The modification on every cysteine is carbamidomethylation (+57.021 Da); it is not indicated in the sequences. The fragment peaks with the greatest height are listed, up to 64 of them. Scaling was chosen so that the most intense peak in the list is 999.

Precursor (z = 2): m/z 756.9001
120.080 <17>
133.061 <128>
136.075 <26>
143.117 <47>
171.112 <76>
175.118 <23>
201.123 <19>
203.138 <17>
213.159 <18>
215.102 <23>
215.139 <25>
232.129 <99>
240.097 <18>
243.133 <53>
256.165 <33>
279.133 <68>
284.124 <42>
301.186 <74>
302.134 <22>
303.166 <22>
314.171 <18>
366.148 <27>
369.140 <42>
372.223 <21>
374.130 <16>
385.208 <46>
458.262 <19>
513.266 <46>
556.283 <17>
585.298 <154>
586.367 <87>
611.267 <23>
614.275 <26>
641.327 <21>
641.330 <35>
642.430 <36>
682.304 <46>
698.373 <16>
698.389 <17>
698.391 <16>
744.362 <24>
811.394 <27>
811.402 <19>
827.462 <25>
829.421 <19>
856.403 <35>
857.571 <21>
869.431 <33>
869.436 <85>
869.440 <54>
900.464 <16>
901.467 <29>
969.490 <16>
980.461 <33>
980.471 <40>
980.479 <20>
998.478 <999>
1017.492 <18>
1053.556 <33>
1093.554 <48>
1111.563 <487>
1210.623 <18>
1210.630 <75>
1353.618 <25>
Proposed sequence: AALEQGADIEIVAVN
How sure: secure
PTMs: none
Formula: C65H109N17O24
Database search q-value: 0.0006
Order not shown by the fragments: A1-L3, G6-A7, D8-I9
Interpreted peaks:
ion	m/z
b10	998.478
b11	1111.563
y1	133.061
y2	232.129
b9	869.436
internal-VA	171.112
b12	1210.630
internal-LE	243.133
b11-H2O	1093.554
internal-VA-CO	143.117
b4	385.208
b5	513.266
b10-H2O	980.471
b3	256.165
internal-LE-CO	215.139
y2-NH3	215.102
y3	303.166
b7	641.327
internal-IV	213.159
internal-ALE	314.171

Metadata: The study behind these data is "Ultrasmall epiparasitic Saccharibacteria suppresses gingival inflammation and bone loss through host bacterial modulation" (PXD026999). Sample: Schaalia odontolytica. The sample: material: cell wall; medium: brain heart infusion (BHI) broth; time: 24 h growth; extract: mutanolysin-released cell wall proteins. Enzyme used for proteolysis: trypsin. The data come from Orbitrap Fusion.